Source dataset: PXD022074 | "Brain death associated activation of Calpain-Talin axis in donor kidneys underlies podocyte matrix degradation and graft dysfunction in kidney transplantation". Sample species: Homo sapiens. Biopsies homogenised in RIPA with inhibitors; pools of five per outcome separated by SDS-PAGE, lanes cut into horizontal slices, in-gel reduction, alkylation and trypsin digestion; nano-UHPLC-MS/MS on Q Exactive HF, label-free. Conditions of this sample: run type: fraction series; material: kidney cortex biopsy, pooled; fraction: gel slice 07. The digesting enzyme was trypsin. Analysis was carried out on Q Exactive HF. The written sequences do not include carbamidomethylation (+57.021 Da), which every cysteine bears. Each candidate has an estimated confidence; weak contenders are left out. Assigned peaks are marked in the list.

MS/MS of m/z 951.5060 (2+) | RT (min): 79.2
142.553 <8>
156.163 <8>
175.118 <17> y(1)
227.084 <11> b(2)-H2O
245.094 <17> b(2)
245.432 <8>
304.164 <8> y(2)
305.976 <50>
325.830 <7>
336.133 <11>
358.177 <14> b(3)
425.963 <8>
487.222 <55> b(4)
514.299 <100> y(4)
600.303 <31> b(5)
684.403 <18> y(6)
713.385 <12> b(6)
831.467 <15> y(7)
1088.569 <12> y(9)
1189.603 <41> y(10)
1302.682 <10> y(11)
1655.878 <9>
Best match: [Acetyl]-MALELLTQEFGIPIER [strong]
Formula: C86H140N20O26S | Share of listed intensity explained: 77% | Protein: Alanine--tRNA ligase, cytoplasmic (AARS1, P49588) | Residues: 117-132 | Taxon: Homo sapiens